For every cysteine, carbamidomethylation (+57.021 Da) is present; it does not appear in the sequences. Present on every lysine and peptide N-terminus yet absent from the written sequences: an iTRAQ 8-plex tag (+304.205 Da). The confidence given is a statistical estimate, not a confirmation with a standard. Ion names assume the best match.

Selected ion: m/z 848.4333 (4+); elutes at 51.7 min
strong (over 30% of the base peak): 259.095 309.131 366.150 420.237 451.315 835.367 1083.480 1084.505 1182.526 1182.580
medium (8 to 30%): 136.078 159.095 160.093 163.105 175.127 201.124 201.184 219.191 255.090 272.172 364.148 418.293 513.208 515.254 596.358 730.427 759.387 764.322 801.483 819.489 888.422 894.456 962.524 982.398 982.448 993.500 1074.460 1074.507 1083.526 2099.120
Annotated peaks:
ion	m/z
imm. Y	136.078
imm. W	159.095
y2+	272.172
b1+	420.237
y4+	515.254
y6+	759.387
y7+	888.422
y8+	1074.507
b14+	2099.120
Match: N[+0.9840]TITGVAYKDDPTIFAWELMNEPR [probable]
PTMs: deamidation on N1
Monoisotopic mass: 3389.7427 Da
Precursor mass error: -11.4 ppm
Bonds covered: 7 of 23
Precursor neutral mass: 3389.704 Da
Residues whose order the peaks leave open: T2-I14, F15-A16, L19-M20, N21-E22, P23-R24

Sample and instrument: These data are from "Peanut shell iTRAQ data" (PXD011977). Derived from Arachis hypogaea. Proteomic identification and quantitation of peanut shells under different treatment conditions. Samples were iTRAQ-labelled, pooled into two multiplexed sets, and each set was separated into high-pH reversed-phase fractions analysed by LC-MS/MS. Recorded for this sample: run type: fraction series; material: shell; extract: high-pH reversed-phase peptide fraction; itraq channels: mixed treatment conditions. The digesting enzyme was trypsin. The mass spectrometer used for acquisition was TripleTOF 5600.